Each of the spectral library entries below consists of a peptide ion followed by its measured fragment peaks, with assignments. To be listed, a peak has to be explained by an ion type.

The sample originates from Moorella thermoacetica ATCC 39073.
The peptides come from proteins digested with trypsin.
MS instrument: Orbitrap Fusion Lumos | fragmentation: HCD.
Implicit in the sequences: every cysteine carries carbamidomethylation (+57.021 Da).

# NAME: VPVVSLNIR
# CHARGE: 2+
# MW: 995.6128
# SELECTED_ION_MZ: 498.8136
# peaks
- peak(701.432, 100) [y6+]
- peak(800.499, 62) [y7+]
- peak(602.363, 48) [y5+]
- peak(449.281, 45) [y8++]
- peak(175.119, 44) [y1+]
- peak(197.129, 43) [b2+]
- peak(169.134, 42) [a2+]
- peak(897.555, 19) [y8+]
- peak(296.197, 14) [b3+]
- peak(271.177, 13) [y2-NH3+]
- peak(288.203, 11) [y2+]
- peak(515.332, 6) [y4+]
- peak(158.092, 5) [y1-NH3+]
//
Certainty: confident, 99%

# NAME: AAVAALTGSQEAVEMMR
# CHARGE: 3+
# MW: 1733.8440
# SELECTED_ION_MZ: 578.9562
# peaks
- peak(665.320, 100) [y5+]
- peak(566.243, 92) [y4+]
- peak(736.350, 78) [y6+]
- peak(865.392, 57) [y7+]
- peak(242.150, 37) [b3+]
- peak(437.201, 35) [y3+]
- peak(175.120, 31) [y1+]
- peak(384.225, 22) [b5+]
- peak(1137.501, 21) [y10+]
- peak(143.082, 18) [b2+]
- peak(313.188, 17) [b4+]
- peak(1238.557, 15) [y11+]
- peak(306.160, 13) [y2+]
- peak(497.306, 12) [b6+]
- peak(548.228, 12) [y4-H2O+]
- peak(488.223, 11) [y8-H2O++]
- peak(993.444, 8) [y8+]
//
Certainty: confident, 99%

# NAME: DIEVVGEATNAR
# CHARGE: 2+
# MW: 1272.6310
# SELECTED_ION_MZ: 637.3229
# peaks
- peak(718.348, 100) [y7+]
- peak(817.417, 88) [y8+]
- peak(201.123, 73) [a2+]
- peak(358.161, 69) [b3+]
- peak(229.118, 42) [b2+]
- peak(916.484, 28) [y9+]
- peak(532.284, 20) [y5+]
- peak(457.232, 20) [b4+]
- peak(1045.528, 19) [y10+]
- peak(175.119, 18) [y1+]
- peak(661.330, 11) [y6+]
- peak(461.246, 7) [y4+]
- peak(243.134, 7) [internal IE]
- peak(1027.513, 4) [y10-H2O+]
- peak(158.092, 4) [y1-NH3+]
- peak(215.139, 4) [internal IE-CO]
- peak(701.324, 4) [y7-NH3+]
- peak(429.235, 4) [a4+]
- peak(360.199, 3) [y3+]
- peak(700.335, 3) [y7-H2O+]
- peak(211.108, 3) [b2-H2O+]
- peak(173.093, 3) [internal AT]
- peak(343.169, 2) [y3-NH3+]
- peak(799.399, 2) [y8-H2O+]
- peak(246.157, 2) [y2+]
- peak(342.205, 2) [internal IEV]
- peak(330.164, 2) [a3+]
- peak(643.311, 2) [y6-H2O+]
- peak(444.223, 2) [y4-NH3+]
- peak(556.293, 2) [b5+]
- peak(157.110, 2) [y1-H2O+]
//
Certainty: confident, 99%

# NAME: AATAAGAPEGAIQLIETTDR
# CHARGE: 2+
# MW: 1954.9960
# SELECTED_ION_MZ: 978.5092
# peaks
- peak(1442.750, 100) [y13+]
- peak(1570.810, 21) [y15+]
- peak(425.215, 19) [b6-H2O+]
- peak(1216.654, 15) [y11+]
- peak(226.119, 13) [b3-H2O+]
- peak(297.156, 12) [b4-H2O+]
- peak(975.511, 10) [y8+]
- peak(496.252, 9) [b7-H2O+]
- peak(175.119, 8) [y1+]
- peak(244.129, 8) [b3+]
- peak(1088.601, 7) [y9+]
- peak(621.284, 7) [y5+]
- peak(443.226, 7) [b6+]
- peak(1641.842, 7) [y16+]
- peak(492.242, 7) [y4+]
- peak(1513.791, 7) [y14+]
- peak(271.140, 7) [internal AAGA]
- peak(847.454, 6) [y7+]
- peak(734.369, 6) [y6+]
- peak(721.880, 6) [y13++]
- peak(355.161, 5) [internal GAPE]
- peak(200.103, 5) [internal AAG]
- peak(315.166, 5) [b4+]
- peak(1345.691, 5) [y12+]
- peak(368.193, 4) [b5-H2O+]
- peak(514.262, 4) [b7+]
- peak(1424.736, 4) [y13-H2O+]
- peak(596.304, 4) [internal PEGAIQ]
- peak(199.108, 4) [internal PE-CO]
- peak(173.092, 3) [internal AT]
- peak(1159.631, 3) [y10+]
- peak(284.124, 3) [internal PEG]
- peak(227.102, 3) [internal PE]
- peak(155.082, 2) [internal AT-H2O]
- peak(169.098, 2) [internal AP]
- peak(415.231, 2) [a6+]
- peak(143.082, 2) [b2+]
- peak(386.205, 2) [b5+]
- peak(958.484, 2) [y8-NH3+]
- peak(301.153, 2) [internal TAAG]
- peak(391.195, 2) [y3+]
- peak(287.172, 1) [a4+]
- peak(486.267, 1) [a7+]
- peak(1712.883, 1) [y17+]
- peak(242.150, 1) [internal IQ]
- peak(957.497, 1) [y8-H2O+]
- peak(358.209, 1) [a5+]
- peak(603.275, 1) [y5-H2O+]
- peak(1327.690, 1) [y12-H2O+]
- peak(141.102, 1) [internal AP-CO]
- peak(712.873, 1) [y13-H2O++]
//
Certainty: confident, 99%

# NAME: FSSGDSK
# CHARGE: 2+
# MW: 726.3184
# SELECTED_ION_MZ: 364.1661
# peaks
- peak(120.081, 100) [immonium F]
- peak(129.102, 75) [y1-H2O+]
- peak(234.145, 59) [y2+]
- peak(580.258, 57) [y6+]
- peak(207.113, 37) [a2+]
- peak(493.224, 35) [y5+]
- peak(147.113, 25) [y1+]
- peak(406.193, 13) [y4+]
- peak(130.087, 10) [y1-NH3+]
- peak(260.087, 10) [internal SGD]
- peak(347.118, 9) [internal SSGD]
- peak(216.134, 9) [y2-H2O+]
- peak(349.170, 8) [y3+]
- peak(562.245, 8) [y6-H2O+]
- peak(235.110, 7) [b2+]
- peak(475.215, 5) [y5-H2O+]
- peak(217.098, 3) [b2-H2O+]
- peak(242.078, 3) [internal SGD-H2O]
//
Certainty: confident, 99%

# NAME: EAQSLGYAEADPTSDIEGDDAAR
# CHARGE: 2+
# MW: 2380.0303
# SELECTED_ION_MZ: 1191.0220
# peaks
- peak(1246.554, 100) [y12+]
- peak(1632.691, 25) [y16+]
- peak(1432.623, 24) [y14+]
- peak(1361.579, 19) [y13+]
- peak(1852.798, 18) [y18+]
- peak(1561.668, 18) [y15+]
- peak(846.403, 15) [y8+]
- peak(432.217, 14) [y4+]
- peak(317.193, 14) [y3+]
- peak(604.272, 13) [y6+]
- peak(398.168, 7) [b4-H2O+]
- peak(311.135, 6) [b3-H2O+]
- peak(175.119, 6) [y1+]
- peak(1048.451, 6) [y10+]
- peak(1228.533, 6) [y12-H2O+]
- peak(511.249, 5) [b5-H2O+]
- peak(733.311, 5) [y7+]
- peak(568.278, 5) [b6-H2O+]
- peak(416.175, 5) [b4+]
- peak(1149.494, 4) [y11+]
- peak(961.413, 4) [y9+]
- peak(136.076, 3) [immonium Y]
- peak(201.085, 3) [b2+]
//
Certainty: confident, 99%